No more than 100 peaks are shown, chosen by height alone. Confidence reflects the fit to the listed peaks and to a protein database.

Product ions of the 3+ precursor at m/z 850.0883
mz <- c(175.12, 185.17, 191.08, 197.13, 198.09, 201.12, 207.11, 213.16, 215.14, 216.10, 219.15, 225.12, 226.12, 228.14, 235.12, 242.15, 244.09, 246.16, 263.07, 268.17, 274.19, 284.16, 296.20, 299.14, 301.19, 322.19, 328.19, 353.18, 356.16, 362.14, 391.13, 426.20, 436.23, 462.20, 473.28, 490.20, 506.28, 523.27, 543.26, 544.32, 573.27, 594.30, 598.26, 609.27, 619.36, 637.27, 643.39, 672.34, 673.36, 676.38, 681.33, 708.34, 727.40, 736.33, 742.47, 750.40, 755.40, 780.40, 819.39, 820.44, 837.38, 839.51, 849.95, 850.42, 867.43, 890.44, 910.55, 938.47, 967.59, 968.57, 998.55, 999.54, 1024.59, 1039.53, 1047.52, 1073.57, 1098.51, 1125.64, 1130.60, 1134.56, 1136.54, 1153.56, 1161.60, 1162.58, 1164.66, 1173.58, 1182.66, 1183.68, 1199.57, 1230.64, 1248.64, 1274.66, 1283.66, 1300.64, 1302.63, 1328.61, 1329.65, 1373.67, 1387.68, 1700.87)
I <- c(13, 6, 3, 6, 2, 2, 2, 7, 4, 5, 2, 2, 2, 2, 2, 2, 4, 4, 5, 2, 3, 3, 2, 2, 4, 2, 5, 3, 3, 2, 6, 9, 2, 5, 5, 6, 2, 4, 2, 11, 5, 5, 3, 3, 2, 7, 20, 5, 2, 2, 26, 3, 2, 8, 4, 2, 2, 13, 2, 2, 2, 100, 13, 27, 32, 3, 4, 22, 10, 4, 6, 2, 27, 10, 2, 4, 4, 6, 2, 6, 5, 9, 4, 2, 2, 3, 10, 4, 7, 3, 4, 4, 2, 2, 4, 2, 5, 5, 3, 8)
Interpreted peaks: 175.12 y(1); 197.13 internal PV; 201.12 internal VT; 216.10 a(3); 226.12 internal GAP; 228.14 internal NI; 244.09 b(3); 246.16 y(2); 263.07 internal DM[+15.9949]; 268.17 internal APV; 296.20 internal PVV; 362.14 internal DM[+15.9949]V; 391.13 b(4); 426.20 b(5)-CH4SO; 462.20 a(5); 473.28 y(4); 490.20 b(5); 544.32 y(5); 573.27 b(6)-CH4SO; 609.27 a(6); 637.27 b(6); 643.39 y(6); 708.34 a(7); 736.33 b(7); 742.47 y(7); 837.38 b(8); 839.51 y(8); 910.55 y(9); 1024.59 y(11); 1125.64 y(12); 1164.66 y(13)-H2O; 1182.66 y(13)
What it could be:
#1 GADM[+15.9949]VFVTAGEGGGTGTGGAPVVANIAR - confident, 99%
PTMs: oxidation on M4
Formula: C107H174N32O38S
Precursor error: +1.7 ppm
Intensity explained: 45%
Bonds covered: 17 of 27
Protein's organism: Streptomyces rimosus
Neutral mass: 2547.243 Da
Order not shown by the fragments: G1-D3, A9-T15, N25-I26

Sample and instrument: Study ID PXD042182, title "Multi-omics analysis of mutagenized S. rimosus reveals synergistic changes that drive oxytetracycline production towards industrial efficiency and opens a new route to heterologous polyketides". The specimen is from Streptomyces rimosus subsp. rimosus. Experimental condition: material: cells. Proteins were proteolysed with trypsin. MS used: Q Exactive HF. Fragment peaks have been charge-reduced to 1+ wherever their charge could be determined.